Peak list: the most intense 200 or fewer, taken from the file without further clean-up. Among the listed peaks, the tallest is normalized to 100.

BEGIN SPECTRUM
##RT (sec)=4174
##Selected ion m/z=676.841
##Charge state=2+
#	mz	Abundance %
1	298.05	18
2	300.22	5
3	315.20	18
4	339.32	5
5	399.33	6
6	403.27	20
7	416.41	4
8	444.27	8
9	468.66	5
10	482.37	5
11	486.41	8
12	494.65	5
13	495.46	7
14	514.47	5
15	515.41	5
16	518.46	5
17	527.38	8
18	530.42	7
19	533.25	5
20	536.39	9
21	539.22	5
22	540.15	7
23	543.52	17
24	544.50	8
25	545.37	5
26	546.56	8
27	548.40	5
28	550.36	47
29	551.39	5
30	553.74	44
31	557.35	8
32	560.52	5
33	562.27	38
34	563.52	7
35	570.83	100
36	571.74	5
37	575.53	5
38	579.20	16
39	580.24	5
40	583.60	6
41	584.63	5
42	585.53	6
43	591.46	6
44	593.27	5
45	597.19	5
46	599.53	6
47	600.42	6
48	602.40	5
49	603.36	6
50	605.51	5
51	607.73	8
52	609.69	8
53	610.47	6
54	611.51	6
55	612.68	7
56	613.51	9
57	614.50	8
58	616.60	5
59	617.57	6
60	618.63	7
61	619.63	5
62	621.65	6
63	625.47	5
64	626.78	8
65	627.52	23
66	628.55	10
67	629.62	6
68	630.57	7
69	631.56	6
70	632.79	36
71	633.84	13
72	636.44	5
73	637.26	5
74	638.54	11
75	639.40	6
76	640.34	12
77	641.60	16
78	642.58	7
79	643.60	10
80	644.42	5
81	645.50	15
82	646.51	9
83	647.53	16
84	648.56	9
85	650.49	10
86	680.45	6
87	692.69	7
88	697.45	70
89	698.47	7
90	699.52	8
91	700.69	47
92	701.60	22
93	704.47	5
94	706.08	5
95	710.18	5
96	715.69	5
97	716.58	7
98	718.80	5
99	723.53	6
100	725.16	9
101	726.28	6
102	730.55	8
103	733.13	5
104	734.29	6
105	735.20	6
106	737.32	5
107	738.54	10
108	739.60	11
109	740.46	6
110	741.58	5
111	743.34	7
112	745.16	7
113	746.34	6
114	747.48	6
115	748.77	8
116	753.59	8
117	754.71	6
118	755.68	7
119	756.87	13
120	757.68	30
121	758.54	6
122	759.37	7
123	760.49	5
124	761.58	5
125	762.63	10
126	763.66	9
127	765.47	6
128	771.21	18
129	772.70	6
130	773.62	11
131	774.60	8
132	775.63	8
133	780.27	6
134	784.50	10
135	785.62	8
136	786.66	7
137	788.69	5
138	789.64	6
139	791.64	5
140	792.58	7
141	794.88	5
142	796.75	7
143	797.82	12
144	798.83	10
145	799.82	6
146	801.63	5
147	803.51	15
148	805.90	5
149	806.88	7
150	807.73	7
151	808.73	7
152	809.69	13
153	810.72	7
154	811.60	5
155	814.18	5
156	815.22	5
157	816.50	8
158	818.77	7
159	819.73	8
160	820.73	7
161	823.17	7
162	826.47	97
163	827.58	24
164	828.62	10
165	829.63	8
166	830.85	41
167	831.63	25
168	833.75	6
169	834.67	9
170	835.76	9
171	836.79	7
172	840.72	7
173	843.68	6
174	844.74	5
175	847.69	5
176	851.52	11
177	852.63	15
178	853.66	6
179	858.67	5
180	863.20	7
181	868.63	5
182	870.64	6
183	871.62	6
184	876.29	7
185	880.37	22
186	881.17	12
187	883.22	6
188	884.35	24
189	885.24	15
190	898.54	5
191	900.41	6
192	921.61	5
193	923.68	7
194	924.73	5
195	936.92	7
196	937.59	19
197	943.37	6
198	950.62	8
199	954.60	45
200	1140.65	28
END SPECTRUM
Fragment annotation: y3 at 403.27, y4 at 550.36, y5 at 697.45, y6 at 826.47, y7 at 954.60, y8 at 1140.65, y8^2 at 570.83, y9^2 at 627.52, b3 at 399.33, b4 at 527.38, b6 at 803.51, b7 at 950.62, y4 M+1 at 551.39, y5 M+1 at 698.47, y6 M+1 at 827.58
Best match: VLWQEFFNNR (confidence 99%)
Mods: none | Monoisotopic mass: 1351.6673 Da | Bond coverage: 7 of 9 | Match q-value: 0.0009 | Neutral mass: 1351.667 Da

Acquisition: Peptides were produced with trypsin as the protease. Fragment tolerance: 0.5 m/z.